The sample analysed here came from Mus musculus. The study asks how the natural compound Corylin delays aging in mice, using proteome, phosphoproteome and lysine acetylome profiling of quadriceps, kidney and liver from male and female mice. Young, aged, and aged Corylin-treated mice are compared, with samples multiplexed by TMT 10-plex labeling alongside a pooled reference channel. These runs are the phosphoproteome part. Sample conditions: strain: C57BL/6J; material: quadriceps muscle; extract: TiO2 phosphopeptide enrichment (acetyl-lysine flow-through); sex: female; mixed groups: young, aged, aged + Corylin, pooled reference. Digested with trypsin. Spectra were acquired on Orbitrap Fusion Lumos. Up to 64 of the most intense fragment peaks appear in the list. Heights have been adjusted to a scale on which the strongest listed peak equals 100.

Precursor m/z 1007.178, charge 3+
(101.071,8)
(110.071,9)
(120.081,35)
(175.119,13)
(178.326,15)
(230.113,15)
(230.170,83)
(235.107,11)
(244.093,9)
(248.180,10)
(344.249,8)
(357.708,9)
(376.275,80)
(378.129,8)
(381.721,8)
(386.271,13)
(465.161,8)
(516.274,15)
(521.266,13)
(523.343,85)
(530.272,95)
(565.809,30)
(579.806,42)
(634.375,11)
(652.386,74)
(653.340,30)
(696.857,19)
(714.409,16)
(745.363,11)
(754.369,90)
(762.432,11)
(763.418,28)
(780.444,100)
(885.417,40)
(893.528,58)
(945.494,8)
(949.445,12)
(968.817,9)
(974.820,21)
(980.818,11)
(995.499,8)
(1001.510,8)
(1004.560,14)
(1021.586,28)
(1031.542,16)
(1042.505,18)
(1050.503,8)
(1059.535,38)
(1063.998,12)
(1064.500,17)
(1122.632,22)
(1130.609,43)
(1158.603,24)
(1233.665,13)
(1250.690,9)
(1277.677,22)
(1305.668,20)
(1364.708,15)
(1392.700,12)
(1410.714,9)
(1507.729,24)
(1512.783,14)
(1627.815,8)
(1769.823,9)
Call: [TMT6plex]-RIEGGSSN[Ammonia-loss]VFSM[Oxidation]FEQTQIQEFK[TMT6plex]
Assignment confidence: very weak
Close rivals: none found
Measured neutral mass: 3018.512 Da
Matched peaks: 780.444 [y4] | 523.343 [y2] | 230.170 [cleaved tag] | 376.275 [y1] | 652.386 [y3] | 893.528 [y5] | 885.417 [b14²⁺] | 120.081 [imm. F] | 1021.586 [y6] | 763.418 [y4-NH3] | 1122.632 [y7] | 1064.500 [b17²⁺ 13C] | 230.113 [int(QT)] | 1004.560 [y6-NH3] | 1233.665 [y8-NH3] | 386.271 [b1] | 1063.998 [b17²⁺] | 949.445 [b15²⁺] | 235.107 [int(FS)] | 762.432 [y4-H2O] | 634.375 [y3-H2O] | 244.093 [int(EGG)] | 1250.690 [y8] | 1769.823 [b14] | 101.071 [imm. Q] | 381.721 [y4-H2O²⁺] | 1001.510 [p-NH3³⁺]